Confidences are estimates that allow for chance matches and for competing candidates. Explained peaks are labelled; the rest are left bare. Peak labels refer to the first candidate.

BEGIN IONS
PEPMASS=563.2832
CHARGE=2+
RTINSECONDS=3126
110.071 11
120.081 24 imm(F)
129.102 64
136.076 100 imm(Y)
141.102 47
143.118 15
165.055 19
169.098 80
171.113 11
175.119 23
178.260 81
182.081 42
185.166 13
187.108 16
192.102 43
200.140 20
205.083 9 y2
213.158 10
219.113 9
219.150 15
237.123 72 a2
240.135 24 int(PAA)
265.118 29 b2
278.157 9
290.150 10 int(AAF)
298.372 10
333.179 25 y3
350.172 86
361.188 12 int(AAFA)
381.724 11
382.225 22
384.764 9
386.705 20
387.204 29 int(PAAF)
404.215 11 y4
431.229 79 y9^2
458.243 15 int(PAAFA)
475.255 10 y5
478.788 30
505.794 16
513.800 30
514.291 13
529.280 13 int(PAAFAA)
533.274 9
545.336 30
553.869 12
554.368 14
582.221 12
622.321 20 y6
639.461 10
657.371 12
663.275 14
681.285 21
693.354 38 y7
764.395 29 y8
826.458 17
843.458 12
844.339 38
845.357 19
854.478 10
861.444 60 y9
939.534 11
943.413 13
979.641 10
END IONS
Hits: {"YTPAAFAAKDA": 0.99}
PTMs: none | Elemental formula: C52H76N12O16 | Precursor mass error: +1.4 ppm | Backbone bonds with an ion: 8 of 10 | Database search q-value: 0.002 | From protein: E3 ubiquitin-protein ligase listerin (LTN1, O94822) | Residues: 159-169 | Taxon: Homo sapiens

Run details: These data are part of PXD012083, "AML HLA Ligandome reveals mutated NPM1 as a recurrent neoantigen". The sample analysed here came from Homo sapiens. Conditions of this sample: clinical group: acute myeloid leukemia; extract: HLA-bound peptides (immunoprecipitation). Prep note: protease digestion skipped. Fragmentation was carried out by HCD.